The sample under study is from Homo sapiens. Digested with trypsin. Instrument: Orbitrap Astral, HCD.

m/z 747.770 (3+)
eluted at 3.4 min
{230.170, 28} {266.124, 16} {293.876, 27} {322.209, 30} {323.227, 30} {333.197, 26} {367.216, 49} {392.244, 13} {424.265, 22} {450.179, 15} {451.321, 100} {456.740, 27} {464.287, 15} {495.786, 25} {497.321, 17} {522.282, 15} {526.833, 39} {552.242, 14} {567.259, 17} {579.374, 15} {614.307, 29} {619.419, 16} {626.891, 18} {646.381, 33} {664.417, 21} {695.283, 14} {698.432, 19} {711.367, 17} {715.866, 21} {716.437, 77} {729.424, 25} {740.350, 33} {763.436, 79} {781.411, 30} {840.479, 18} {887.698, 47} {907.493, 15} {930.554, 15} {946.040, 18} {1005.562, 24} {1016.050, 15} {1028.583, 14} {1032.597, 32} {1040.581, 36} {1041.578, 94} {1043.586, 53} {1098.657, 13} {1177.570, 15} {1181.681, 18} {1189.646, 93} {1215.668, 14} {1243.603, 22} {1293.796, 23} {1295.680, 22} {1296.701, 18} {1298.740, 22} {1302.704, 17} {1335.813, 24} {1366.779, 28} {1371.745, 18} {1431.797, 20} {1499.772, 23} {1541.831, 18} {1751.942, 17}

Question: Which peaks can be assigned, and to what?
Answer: 451.321 y1 +K[+304.2071] | 579.374 y2 +Q | 716.437 y3 +H | 1189.646 y8 | 392.244 b1 +[+304.2071]-S | 526.833 b4^2+ +K[+304.2071]LD | 626.891 b6^2+ +SL | 763.436 b9^2+ +ASD

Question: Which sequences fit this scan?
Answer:
1) [+304.2071]-SK[+304.2071]LDSLASDHQK[+304.2071], 0.99

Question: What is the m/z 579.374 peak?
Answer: Peak m/z 579.374 -> y2: the last 2 residues (QK), charge 1+.

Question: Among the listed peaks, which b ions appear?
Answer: b1, b4, b6 and b9.

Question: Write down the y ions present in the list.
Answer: y1, y2, y3 and y8.